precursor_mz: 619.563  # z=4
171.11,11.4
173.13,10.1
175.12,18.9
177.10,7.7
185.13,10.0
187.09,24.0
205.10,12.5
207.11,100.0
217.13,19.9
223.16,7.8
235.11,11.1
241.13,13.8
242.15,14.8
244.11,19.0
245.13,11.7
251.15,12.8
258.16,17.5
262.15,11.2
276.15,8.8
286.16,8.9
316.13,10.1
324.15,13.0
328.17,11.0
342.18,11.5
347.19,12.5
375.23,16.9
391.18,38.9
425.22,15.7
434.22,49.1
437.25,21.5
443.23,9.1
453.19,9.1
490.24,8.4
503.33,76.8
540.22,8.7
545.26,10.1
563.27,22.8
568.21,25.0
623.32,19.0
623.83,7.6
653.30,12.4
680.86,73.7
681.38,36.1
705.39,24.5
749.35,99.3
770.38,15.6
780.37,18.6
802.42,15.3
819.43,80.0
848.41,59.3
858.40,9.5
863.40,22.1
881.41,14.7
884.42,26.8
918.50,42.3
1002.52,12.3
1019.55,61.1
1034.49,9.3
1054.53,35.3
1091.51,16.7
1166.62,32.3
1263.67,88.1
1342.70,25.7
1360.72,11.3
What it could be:
1) AYDEWHLVTPPFTVNSDKLSR - almost certain
Chemical formula: C113H167N29O34; Share of listed intensity explained: 51%; Backbone bonds with an ion: 12 of 20; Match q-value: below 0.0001; Organism: Priestia megaterium; Measured neutral mass: 2474.223 Da
Fragment matches: 175.12 -> y1+, 262.15 -> y2+, 375.23 -> y3+, 503.33 -> y4+, 705.39 -> y6+, 819.43 -> y7+, 918.50 -> y8+, 1019.55 -> y9+, 1166.62 -> y10+, 1263.67 -> y11+, 1360.72 -> y12+, 680.86 -> y12++, 235.11 -> b2+, 1002.52 -> y9-NH3+, 1342.70 -> y12-H2O+, 207.11 -> a2+, 217.13 -> int PF-CO, 223.16 -> int HL-CO, 245.13 -> int PF, 251.15 -> int HL, 316.13 -> int EW, 324.15 -> int WH, 342.18 -> int PPF, 443.23 -> int TPPF, 453.19 -> int EWH, 568.21 -> int DEWH
Probable co-eluting peptide: FGWVWESAEK, 2+, precursor 619.79. Ions: 205.10 -> b2+, 276.15 -> y2+, 347.19 -> y3+, 391.18 -> b3+, 434.22 -> y4+, 490.24 -> b4+, 563.27 -> y5+, 749.35 -> y6+, 848.41 -> y7+, 1034.49 -> y8+, 1091.51 -> y9+

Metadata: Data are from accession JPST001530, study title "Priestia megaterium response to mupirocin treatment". Sample organism: Priestia megaterium NBRC 15308 = ATCC 14581. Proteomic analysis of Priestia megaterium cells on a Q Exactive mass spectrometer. Conditions of this sample: strain: NBRC 15308 (ATCC 14581). Peptides were produced with trypsin as the protease. The peptides were measured on Q Exactive.